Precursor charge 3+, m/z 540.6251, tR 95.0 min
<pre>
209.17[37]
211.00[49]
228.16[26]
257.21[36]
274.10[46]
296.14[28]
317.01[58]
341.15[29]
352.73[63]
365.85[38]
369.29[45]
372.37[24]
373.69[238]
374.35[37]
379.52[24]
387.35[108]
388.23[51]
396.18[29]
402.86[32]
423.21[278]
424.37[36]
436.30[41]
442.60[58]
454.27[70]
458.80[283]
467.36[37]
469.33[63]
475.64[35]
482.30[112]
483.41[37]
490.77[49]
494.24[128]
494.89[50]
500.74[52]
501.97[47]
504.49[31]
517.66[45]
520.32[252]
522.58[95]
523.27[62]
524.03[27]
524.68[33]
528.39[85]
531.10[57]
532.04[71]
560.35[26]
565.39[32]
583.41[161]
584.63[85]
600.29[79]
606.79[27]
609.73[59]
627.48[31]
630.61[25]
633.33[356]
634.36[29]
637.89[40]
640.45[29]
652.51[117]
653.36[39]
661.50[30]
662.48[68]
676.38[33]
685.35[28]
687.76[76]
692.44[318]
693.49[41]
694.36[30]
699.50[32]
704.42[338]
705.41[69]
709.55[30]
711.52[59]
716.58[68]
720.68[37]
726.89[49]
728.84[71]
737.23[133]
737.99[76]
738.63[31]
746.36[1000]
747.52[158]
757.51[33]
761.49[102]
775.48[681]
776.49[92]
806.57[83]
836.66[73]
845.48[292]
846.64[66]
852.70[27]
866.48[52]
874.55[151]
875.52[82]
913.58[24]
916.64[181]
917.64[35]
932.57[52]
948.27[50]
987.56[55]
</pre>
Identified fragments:
ion	m/z
y(6)	746.36
b(7)	775.48
b(5)	633.33
b(6)	704.42
y(7)	845.48
y(8)++	458.80
y(7)++	423.21
b(4)	520.32
y(6)++	373.69
y(8)	916.64
y(5)	583.41
y(6) 13C	747.52
b(8)	874.55
y(9)++	494.24
b(11)++	652.51
b(7) 13C	776.49
b(8) 13C	875.52
y(4)	454.27
b(6) 13C	705.41
y(7) 13C	846.64
y(9)	987.56
y(8) 13C	917.64
y(5)-H2O	565.39
b(5) 13C	634.36
Putative IDs:
1. RDTFIAAVYEHAVK [99%]
Formula: C74H114N20O21 | Monoisotopic mass: 1618.8467 Da | Precursor mass error: +4.1 ppm | Observed mass: 1618.853 Da

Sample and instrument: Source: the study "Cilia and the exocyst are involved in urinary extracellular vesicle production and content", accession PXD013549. The biological source of the sample is Canis lupus familiaris. Conditions of this sample: strain: MDCK; material: extracellular vesicles from conditioned medium; medium: MEM with 5% exosome-depleted FBS; extract: ultracentrifugation pellet, tryptic digest. Proteins were digested with trypsin. Recorded on LTQ Orbitrap Elite. Expect fragment mass errors of up to 0.5 m/z.